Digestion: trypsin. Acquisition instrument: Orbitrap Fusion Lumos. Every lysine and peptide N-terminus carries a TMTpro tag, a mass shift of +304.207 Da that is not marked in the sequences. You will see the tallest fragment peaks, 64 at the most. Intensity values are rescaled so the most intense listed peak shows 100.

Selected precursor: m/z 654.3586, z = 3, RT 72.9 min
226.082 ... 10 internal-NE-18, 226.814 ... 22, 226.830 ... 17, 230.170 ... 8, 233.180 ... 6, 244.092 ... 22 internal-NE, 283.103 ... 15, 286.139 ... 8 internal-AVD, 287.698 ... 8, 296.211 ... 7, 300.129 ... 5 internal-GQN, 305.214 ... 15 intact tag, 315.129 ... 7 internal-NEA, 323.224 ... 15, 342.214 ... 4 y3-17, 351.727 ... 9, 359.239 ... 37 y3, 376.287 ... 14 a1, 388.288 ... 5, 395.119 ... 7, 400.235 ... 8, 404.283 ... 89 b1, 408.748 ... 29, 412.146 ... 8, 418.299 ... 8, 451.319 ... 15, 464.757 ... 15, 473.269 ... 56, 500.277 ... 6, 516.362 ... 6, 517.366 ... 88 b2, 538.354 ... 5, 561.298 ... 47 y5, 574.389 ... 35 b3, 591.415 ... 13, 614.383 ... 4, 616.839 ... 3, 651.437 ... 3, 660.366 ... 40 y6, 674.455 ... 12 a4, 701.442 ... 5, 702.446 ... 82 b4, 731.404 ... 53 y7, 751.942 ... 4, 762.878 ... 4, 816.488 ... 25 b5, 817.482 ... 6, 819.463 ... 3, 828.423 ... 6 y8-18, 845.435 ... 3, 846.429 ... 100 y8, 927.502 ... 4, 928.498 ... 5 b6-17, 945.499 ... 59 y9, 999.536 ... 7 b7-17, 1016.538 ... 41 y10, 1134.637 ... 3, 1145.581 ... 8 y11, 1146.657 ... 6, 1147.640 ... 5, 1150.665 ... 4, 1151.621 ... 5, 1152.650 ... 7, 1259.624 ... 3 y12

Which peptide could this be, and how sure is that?
1) VIGQNEAVDAVSN(deam)AIR | 99%

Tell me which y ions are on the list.
y3, y5, y6, y7, y8, y9, y10, y11 and y12.

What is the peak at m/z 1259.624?
At m/z 1259.624 the ion is y12, which denotes the last 12 residues (NEAVDAVSNAIR), charge 1+.